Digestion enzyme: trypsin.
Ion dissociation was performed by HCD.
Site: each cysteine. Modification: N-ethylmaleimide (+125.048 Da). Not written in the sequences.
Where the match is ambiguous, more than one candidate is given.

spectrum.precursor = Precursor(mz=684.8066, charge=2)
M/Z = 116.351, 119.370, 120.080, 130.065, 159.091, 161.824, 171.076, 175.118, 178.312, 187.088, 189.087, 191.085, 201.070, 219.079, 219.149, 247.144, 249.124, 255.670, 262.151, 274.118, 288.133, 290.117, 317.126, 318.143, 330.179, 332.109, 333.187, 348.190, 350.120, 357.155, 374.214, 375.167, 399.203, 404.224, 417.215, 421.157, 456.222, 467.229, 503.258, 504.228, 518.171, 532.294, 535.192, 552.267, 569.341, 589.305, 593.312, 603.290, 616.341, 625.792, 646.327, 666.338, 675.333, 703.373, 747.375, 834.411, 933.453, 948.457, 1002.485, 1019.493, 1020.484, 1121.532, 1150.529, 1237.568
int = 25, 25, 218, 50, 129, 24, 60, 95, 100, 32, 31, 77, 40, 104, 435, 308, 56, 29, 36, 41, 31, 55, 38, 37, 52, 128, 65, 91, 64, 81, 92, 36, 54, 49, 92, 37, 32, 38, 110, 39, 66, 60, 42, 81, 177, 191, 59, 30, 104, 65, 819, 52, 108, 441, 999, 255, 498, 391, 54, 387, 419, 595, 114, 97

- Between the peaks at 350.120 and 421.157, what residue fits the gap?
  The interval measures 71.037 and matches alanine (A), residue mass 71.037.

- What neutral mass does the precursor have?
  1367.599 Da, i.e. (m/z − 1.00728) × 2.

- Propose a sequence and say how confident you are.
  MSMANMSIEAGAR
How sure: secure

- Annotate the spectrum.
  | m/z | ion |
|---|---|
| 175.12 | y1 |
| 374.21 | y4 |
| 503.26 | y5 |
| 616.34 | y6 |
| 703.37 | y7 |
| 834.41 | y8 |
| 948.46 | y9 |
| 1019.49 | y10 |
| 1150.53 | y11 |
| 1237.57 | y12 |
| 219.08 | b2 |
| 350.12 | b3 |
| 421.16 | b4 |
| 201.07 | b2-H2O |
| 332.11 | b3-H2O |
| 518.17 | b5-NH3 |
| 191.09 | a2 |
| 290.12 | SMA internal |
| 317.13 | MAN internal |
Looks chimeric with: VFTSWTGGGAAASR, 2+, precursor 684.34. Ions: b2 247.14, y2 262.15, y3 333.19, b3 348.19, y4 404.22, y7 589.31, y8 646.33, y9 747.38, y10 933.45, y11 1020.48, y12 1121.53